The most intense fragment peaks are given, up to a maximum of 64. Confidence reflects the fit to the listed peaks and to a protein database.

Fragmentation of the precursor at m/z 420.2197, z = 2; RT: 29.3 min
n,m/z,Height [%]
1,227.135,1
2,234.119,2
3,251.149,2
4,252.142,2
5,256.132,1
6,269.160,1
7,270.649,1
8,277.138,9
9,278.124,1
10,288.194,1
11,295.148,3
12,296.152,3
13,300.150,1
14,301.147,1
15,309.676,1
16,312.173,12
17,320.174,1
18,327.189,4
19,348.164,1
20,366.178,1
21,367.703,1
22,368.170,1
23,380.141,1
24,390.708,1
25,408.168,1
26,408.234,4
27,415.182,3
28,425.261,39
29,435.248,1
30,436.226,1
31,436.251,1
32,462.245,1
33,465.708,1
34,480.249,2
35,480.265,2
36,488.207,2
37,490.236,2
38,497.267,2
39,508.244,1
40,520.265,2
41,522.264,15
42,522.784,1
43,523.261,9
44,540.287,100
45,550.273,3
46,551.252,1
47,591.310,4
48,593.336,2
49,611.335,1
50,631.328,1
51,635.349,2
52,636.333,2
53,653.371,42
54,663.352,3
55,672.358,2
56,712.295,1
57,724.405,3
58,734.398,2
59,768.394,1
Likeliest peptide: DLADHLR
Match probability: 50%
Other candidates: ELGDLHR (prob. 20%)
Different peptides fit this precursor.
Neutral mass: 838.425 Da
Explained peaks, assuming the first: 251.149 [HL internal], 270.649 [y4^2], 300.150 [b3], 366.178 [DHL internal], 408.234 [y3-NH3], 415.182 [b4], 425.261 [y3], 523.261 [y4-NH3], 540.287 [y4], 611.335 [y5], 724.405 [y6]

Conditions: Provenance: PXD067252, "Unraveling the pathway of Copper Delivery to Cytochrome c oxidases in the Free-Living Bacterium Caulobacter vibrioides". The origin of the sample is Caulobacter vibrioides NA1000. The digest was prepared with trypsin. Which instrument? timsTOF Pro.